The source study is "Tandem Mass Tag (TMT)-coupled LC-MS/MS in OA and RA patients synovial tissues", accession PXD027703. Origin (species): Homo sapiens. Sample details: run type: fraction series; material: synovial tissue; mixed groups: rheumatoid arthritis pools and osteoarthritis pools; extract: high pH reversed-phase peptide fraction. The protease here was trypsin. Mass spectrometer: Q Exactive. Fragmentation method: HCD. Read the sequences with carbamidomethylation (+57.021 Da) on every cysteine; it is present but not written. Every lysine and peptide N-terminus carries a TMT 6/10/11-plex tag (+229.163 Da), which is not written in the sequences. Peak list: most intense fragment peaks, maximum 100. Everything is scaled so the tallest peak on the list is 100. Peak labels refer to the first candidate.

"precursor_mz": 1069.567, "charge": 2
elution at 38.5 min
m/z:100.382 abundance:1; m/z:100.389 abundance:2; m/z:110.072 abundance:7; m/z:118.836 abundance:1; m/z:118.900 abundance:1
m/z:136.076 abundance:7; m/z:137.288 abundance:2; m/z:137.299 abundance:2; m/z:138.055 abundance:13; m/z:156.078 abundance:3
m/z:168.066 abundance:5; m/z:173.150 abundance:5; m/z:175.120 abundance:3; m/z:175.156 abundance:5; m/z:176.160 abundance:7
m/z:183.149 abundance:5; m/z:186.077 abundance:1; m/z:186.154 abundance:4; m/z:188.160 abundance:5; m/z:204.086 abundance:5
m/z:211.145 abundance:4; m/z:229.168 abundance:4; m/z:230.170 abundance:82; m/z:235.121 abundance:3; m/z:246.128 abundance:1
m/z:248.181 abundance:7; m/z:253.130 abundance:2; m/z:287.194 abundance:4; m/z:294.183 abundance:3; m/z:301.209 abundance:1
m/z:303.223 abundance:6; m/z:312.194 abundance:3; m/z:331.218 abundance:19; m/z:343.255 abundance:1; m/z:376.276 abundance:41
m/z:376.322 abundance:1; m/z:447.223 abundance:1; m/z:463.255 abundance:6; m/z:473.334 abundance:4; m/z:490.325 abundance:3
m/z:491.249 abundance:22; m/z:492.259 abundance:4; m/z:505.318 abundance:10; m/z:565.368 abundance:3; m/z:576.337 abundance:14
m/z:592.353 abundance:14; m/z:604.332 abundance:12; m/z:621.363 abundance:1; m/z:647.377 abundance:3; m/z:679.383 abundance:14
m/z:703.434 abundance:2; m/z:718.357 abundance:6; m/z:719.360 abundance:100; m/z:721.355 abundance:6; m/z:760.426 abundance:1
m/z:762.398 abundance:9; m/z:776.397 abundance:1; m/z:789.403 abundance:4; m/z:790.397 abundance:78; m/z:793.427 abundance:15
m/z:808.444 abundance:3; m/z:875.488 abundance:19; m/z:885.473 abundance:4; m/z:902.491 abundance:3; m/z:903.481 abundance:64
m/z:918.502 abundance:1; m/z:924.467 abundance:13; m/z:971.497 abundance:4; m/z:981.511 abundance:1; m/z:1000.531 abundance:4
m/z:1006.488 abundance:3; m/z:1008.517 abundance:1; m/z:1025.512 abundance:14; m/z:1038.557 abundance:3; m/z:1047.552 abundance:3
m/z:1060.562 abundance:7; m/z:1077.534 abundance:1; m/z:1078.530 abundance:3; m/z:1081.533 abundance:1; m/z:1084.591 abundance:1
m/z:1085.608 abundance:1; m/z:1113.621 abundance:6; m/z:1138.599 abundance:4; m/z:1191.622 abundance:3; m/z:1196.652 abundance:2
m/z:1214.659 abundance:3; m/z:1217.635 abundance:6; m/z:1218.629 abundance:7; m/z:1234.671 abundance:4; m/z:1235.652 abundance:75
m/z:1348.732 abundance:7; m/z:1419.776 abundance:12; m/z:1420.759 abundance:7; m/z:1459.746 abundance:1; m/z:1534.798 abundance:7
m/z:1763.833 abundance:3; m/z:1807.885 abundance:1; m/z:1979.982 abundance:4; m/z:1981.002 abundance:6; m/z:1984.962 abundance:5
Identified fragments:
- 376.276: y1+
- 505.318: y2+
- 592.353: y3+
- 679.383: y4+
- 793.427: y5+
- 924.467: y6+
- 1025.512: y7+
- 1138.599: y8+
- 1235.652: y9+
- 1348.732: y10+
- 1419.776: y11+
- 1534.798: y12+
- 331.218: b1+
- 491.249: b2+
- 604.332: b3+
- 719.360: b4+
- 790.397: b5+
- 903.481: b6+
- 1000.531: b7+
- 1113.621: b8+
- 1214.659: b9+
- 1459.746: b11+
- 776.397: y5-NH3+
- 1217.635: y9-H2O+
- 1218.629: y9-NH3+
- 885.473: b6-H2O+
- 1196.652: b9-H2O+
- 303.223: a1+
- 463.255: a2+
- 576.337: a3+
- 762.398: a5+
- 875.488: a6+
- 1060.562: precursor-H2O++
- 183.149: int(LP-CO)
- 211.145: int(LP)
- 294.183: int(PLT-H2O)
- 312.194: int(PLT)
- 230.170: whole tag
Possible identities:
1. TCIDALPLTMNSSEK (99%)
Theoretical neutral mass: 2137.1165 Da
Share of listed intensity explained: 77%
Backbone bonds with an ion: 14 of 14
Protein: Metalloreductase STEAP4 (STEAP4, Q687X5)
Position in protein: 4-18
Protein's organism: Homo sapiens
Observed mass: 2137.119 Da